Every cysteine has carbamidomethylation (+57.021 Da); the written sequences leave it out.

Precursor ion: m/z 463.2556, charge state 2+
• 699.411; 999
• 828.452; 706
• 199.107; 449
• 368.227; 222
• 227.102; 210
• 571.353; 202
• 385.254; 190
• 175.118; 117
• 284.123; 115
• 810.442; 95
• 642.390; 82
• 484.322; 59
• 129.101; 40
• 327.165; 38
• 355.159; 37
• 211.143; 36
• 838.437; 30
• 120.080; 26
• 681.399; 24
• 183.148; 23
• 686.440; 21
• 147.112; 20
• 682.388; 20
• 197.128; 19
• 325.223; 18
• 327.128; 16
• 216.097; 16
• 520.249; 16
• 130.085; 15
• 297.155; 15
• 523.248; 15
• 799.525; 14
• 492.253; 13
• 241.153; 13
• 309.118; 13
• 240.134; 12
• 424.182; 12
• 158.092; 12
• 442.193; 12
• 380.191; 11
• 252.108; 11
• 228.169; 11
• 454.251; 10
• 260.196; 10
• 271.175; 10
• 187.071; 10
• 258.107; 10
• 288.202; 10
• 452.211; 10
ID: PEGASVPLR
How sure: 0.99
Could also be: -
Mods: none
Molecular formula: C40H68N12O13
Precursor mass error: -6.7 ppm
Matched intensity: 92%
Backbone bonds with an ion: 8 of 8
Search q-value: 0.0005
Neutral mass: 924.497 Da
Cleavage: one end was not made by the enzyme
Residues the ladder does not order: none
Peak identities: y1 at 175.118; y2 at 288.202; y3 at 385.254; y4 at 484.322; y5 at 571.353; y6 at 642.390; y7 at 699.411; y8 at 828.452; b2 at 227.102; b3 at 284.123; b4 at 355.159; b5 at 442.193; y1-NH3 at 158.092; y2-NH3 at 271.175; y3-NH3 at 368.227; y7-H2O at 681.399; y7-NH3 at 682.388; y8-H2O at 810.442; b5-H2O at 424.182; b6-H2O at 523.248; a2 at 199.107; a4 at 327.165; p-H2O^2 at 454.251; internal PL-CO at 183.148; internal EG at 187.071; internal VP at 197.128; internal PL at 211.143; internal GAS at 216.097; internal EGA at 258.107

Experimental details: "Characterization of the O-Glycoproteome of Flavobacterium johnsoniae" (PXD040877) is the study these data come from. The sample under study is from Flavobacterium johnsoniae UW101. The enzyme used for digestion was trypsin. Acquisition was done on Orbitrap Fusion Lumos.